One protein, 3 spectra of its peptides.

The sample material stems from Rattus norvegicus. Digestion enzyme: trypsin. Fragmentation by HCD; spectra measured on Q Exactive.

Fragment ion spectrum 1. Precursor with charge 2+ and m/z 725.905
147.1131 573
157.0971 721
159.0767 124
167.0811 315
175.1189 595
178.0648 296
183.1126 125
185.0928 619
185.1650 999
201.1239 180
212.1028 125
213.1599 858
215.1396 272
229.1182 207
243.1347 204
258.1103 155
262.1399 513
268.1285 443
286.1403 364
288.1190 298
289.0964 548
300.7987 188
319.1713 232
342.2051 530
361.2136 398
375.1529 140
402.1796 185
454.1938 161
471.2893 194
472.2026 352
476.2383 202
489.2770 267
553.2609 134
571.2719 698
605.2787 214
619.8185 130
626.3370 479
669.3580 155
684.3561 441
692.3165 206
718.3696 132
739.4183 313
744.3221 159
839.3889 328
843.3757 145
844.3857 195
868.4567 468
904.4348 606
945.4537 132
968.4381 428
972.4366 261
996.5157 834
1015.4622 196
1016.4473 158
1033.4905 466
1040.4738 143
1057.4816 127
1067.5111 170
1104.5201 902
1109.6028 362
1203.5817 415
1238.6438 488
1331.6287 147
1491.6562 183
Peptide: LVEIQELHQSVR (very strong)
Identified fragments:
* 175.12 = y1
* 185.17 = a2
* 213.16 = b2
* 342.21 = b3
* 361.21 = y3
* 489.28 = y4
* 619.82 = y10^2+
* 626.34 = y5
* 669.36 = y11^2+
* 739.42 = y6
* 868.46 = y7
* 996.52 = y8
* 1109.60 = y9
* 1238.64 = y10

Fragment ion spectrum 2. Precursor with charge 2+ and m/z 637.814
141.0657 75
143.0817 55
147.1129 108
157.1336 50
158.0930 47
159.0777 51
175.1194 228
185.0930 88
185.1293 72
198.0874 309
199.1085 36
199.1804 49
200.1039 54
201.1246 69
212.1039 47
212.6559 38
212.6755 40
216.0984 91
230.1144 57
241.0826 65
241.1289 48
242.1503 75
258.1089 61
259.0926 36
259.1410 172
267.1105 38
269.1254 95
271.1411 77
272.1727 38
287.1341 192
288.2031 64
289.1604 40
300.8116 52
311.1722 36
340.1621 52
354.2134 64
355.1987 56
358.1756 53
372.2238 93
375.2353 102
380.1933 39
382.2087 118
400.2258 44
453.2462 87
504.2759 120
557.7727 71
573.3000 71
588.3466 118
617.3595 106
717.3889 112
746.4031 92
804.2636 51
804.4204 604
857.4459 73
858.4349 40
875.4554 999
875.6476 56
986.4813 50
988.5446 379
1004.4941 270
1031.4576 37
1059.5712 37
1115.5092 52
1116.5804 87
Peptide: AAQEEELESLR (very strong)
Identified fragments:
* 143.08 = b2
* 158.09 = y1-NH3
* 175.12 = y1
* 271.14 = b3
* 288.20 = y2
* 375.24 = y3
* 504.28 = y4
* 557.77 = y9-H2O^2+
* 617.36 = y5
* 746.40 = y6
* 857.45 = y7-H2O
* 858.43 = y7-NH3
* 875.46 = y7
* 986.48 = y8-H2O
* 1004.49 = y8
* 1115.51 = y9-NH3
Likely co-fragmented peptide: GTGALASETQALR, 2+, precursor 637.84. Ions: b2 159.08, b3 216.10, b4 287.13, y5 588.35, y6 717.39, y7 804.42, y9 988.54

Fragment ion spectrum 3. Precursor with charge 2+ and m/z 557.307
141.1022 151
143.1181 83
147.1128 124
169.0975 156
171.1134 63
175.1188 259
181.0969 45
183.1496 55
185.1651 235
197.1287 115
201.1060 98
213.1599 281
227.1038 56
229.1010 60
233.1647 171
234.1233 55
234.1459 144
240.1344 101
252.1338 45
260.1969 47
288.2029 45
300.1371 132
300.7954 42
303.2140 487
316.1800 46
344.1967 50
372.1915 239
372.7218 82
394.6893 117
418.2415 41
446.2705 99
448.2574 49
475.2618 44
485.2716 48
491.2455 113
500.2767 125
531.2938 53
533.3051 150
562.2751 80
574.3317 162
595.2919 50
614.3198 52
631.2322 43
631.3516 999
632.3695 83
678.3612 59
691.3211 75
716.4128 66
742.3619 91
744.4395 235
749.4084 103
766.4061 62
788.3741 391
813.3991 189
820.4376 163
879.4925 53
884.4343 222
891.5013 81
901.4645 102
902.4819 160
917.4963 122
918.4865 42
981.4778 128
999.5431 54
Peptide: LVLPELNC[Carbamidomethyl]R (very strong)
Identified fragments:
* 175.12 = y1
* 185.17 = a2
* 213.16 = b2
* 394.69 = y6^2+
* 562.28 = y4
* 691.32 = y5
* 788.37 = y6
* 884.43 = y7-NH3
* 901.46 = y7
Likely co-fragmented peptide: MPAAFM[Oxidation]GMLK, 2+, precursor 556.77. Ions: y1 147.11, b2 229.10, y2 260.20, b3 300.14, y4 448.26, y5 595.29, y6 742.36, y7 813.40

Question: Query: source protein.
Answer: Coiled-coil domain-containing protein 22 (Ccdc22, P86182).

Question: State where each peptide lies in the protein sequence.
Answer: LVLPELNCR (169-177), AAQEEELESLR (328-338), LVEIQELHQSVR (450-461).

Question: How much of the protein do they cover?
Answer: Covered: 32 of 627 residues = 5%.